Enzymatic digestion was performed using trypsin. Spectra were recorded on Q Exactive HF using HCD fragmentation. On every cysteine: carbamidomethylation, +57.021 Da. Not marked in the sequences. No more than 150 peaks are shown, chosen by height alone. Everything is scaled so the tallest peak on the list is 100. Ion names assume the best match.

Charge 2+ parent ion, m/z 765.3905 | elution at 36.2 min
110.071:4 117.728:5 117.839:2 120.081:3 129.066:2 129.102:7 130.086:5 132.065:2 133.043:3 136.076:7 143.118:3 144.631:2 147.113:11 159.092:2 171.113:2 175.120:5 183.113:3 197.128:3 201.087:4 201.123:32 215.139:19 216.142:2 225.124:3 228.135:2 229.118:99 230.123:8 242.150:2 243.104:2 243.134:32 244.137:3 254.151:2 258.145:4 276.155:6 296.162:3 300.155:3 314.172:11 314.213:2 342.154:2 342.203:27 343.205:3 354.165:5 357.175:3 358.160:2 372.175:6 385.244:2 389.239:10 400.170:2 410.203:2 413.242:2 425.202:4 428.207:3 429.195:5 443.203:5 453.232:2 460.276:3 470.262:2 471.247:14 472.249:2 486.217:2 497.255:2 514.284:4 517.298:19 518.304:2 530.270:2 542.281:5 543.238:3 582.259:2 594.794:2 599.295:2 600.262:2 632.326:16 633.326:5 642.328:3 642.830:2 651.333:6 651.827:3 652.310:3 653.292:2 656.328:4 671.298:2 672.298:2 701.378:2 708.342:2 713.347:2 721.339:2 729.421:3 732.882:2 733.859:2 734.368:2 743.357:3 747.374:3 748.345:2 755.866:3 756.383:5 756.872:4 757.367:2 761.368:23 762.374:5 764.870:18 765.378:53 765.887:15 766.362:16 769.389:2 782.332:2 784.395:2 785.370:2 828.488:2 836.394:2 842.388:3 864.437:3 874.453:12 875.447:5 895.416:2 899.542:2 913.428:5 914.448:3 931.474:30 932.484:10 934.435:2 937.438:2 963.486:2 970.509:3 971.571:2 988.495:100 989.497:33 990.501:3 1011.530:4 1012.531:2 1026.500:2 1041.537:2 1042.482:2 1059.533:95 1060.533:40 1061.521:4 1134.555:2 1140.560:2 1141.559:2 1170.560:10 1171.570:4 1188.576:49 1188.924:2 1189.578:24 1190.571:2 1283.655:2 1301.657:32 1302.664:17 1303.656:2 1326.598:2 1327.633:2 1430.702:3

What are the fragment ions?
y10 (988.495), b2 (229.118), y11 (1059.533), y12 (1188.576), y11 iso1 (1060.533), y10 iso1 (989.497), a2 (201.123), y13 (1301.657), int EL (243.134), y9 (931.474), b3 (342.203), y12 iso1 (1189.578), y7 (761.368), y5 (517.298), int EL-CO (215.139), y13 iso1 (1302.664), y6 (632.326), b4 (471.247), y8 (874.453), int LEA (314.172), y1 (147.113), y3 (389.239), y9 iso1 (932.484), y12-H2O (1170.560), b2 iso1 (230.123), y1-H2O (129.102), y2 (276.155), int ELE (372.175), y13²⁺ (651.333), y7 iso1 (762.374), int ELE-H2O (354.165), y6 iso1 (633.326), y1-NH3 (130.086), precursor-H2O²⁺ (756.383), b5 (542.281), int EA (201.087), y12-H2O iso1 (1171.570), precursor-NH3²⁺ (756.872), b7 (656.328), y2-H2O (258.145), a5 (514.284), y7-H2O (743.357), b3 iso1 (343.205), int EL-H2O (225.124), y14 (1430.702), y4 (460.276), y13-H2O²⁺ (642.328), int GLE (300.155), int EL iso1 (244.137), y9-NH3 (914.448), y10 iso2 (990.501), int GL-CO (143.118), int GGLE (357.175), int LEA-H2O (296.162), y5 iso1 (518.304), y12 iso2 (1190.571), b4-H2O (453.232), int AG (129.066), int LED (358.160), int EL-CO iso1 (216.142), y12²⁺ (594.794), int GL (171.113), y11²⁺ (530.270), precursor-NH3²⁺ iso1 (757.367), int GGL (228.135), y13-H2O²⁺ iso1 (642.830), b4 iso1 (472.249), int GAL (242.150), y13-H2O (1283.655)

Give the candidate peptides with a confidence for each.
1. VELEAGGLEDGALEK: 99%

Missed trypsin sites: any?
Zero.

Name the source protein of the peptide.
Glucose-6-phosphate isomerase (SMAX5B_009480, A0A2U9BXL9), residues 879 to 893; number of other genes with the same peptide: 1.

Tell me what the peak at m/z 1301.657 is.
m/z 1301.657 corresponds to y13, i.e. the last 13 residues (LEAGGLEDGALEK), charge 1+.

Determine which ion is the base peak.
The ion y10 gives the peak at m/z 988.495; it corresponds to the last 10 residues (GGLEDGALEK), charge 1+.